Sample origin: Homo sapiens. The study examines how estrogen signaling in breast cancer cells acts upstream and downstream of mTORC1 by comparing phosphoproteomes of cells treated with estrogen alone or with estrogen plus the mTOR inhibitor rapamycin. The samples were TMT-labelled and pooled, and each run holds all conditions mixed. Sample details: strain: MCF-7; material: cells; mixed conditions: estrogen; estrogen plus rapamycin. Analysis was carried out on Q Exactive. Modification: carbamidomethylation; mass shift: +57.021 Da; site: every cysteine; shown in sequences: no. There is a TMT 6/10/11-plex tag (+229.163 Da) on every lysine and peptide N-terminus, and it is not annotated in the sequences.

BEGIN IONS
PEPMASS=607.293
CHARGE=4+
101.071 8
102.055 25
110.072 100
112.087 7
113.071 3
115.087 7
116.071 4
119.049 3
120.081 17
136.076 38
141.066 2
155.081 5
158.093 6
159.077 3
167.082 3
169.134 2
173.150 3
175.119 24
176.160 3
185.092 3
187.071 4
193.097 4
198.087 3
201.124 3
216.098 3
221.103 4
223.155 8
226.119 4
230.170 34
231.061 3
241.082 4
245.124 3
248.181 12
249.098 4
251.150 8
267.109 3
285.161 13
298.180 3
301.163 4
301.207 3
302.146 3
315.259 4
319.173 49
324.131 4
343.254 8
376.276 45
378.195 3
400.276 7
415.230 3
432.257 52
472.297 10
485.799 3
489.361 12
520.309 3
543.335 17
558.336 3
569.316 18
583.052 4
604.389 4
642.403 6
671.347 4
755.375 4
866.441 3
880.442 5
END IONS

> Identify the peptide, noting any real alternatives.
LEAVTARS(ph)FEEEGEHLGSR
ID confidence: good, 90%
Next best: LEAVT(ph)ARSFEEEGEHLGSR [speculative, 10%]
Localization is not certain.

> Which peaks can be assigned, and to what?
175.119 [y1] | 319.173 [y3] | 432.257 [y4] | 569.316 [y5] | 285.161 [y5^2+] | 755.375 [y7] | 378.195 [y7^2+] | 343.254 [b1] | 472.297 [b2] | 543.335 [b3] | 642.403 [b4] | 485.799 [b7^2+] | 158.093 [y1-NH3] | 245.124 [y2-NH3] | 301.163 [y3-H2O] | 302.146 [y3-NH3] | 415.230 [y4-NH3] | 520.309 [b8-H3PO4^2+] | 880.442 [b14-H3PO4^2+] | 315.259 [a1] | 159.077 [internal EG-CO] | 187.071 [internal EG] | 201.124 [internal VT] | 223.155 [internal HL-CO] | 249.098 [internal EH-H2O] | 251.150 [internal HL] | 267.109 [internal EH] | 324.131 [internal GEH] | 102.055 [imm. E] | 110.072 [imm. H] | 112.087 [imm. R-NH3] | 120.081 [imm. F] | 230.170 [whole tag]

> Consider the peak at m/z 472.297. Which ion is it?
For m/z 472.297, the assignment is b2: the first 2 residues (LE), charge 1+.

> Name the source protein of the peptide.
Oxysterol-binding protein-related protein 1 (OSBPL1A, Q9BXW6), residues 492 to 510.

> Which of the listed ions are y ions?
y1, y3, y4, y5 and y7.